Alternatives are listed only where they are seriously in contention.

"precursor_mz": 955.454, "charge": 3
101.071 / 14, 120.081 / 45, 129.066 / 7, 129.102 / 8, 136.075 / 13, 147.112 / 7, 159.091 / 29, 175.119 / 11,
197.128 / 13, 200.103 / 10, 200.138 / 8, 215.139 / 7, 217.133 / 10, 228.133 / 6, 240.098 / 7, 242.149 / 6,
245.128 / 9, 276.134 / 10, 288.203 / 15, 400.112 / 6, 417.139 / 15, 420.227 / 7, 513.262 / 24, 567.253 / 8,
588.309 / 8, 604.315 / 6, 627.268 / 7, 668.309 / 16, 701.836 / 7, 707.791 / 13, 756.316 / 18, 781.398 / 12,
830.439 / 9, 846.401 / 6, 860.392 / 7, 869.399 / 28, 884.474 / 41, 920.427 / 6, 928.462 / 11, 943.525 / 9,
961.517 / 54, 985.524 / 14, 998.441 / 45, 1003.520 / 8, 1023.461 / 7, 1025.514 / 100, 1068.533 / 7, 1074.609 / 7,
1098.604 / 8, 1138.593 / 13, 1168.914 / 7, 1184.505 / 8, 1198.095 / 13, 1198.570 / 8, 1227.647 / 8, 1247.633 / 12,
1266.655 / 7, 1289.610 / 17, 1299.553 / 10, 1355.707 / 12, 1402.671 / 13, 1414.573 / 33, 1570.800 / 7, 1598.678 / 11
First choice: DREPEEIEWDDLAQLPFLTM[+15.9949]C[+57.0215]IK - high
Modifications: oxidation on M20 and carbamidomethylation on C21 | Chemical formula: C126H194N30O42S2 | Monoisotopic mass: 2863.3408 Da | Explained intensity: 66% | Bonds covered: 16 of 22 | Observed mass: 2863.340 Da | Order not shown by the fragments: D1-E5, L12-A13, C21-I22
Interpreted peaks:
101.071 → immonium Q
120.081 → immonium F
129.102 → y1-18
147.112 → y1
159.091 → immonium W
197.128 → int. LT-18
200.103 → int. AQ
215.139 → int. LT
217.133 → int. PF-28
242.149 → int. QL
245.128 → int. PF
417.139 → int. WDD
420.227 → y3
513.262 → y8^2
567.253 → y4
604.315 → y5-64
627.268 → b5
668.309 → y5
707.791 → b11^2
756.316 → b6
781.398 → y6
869.399 → b7
920.427 → b15^2
928.462 → y7
961.517 → y8-64
998.441 → b8
1025.514 → y8
1138.593 → y9
1184.505 → b9
1266.655 → y10
1299.553 → b10
1414.573 → b11
1598.678 → b13

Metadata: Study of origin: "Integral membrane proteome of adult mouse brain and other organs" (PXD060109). The biological material was derived from Mus musculus. Conditions of this sample: genotype: wild type; material: intestine; extract: integral membrane fraction (carbonate-extracted); time: adult. The digesting enzyme was trypsin.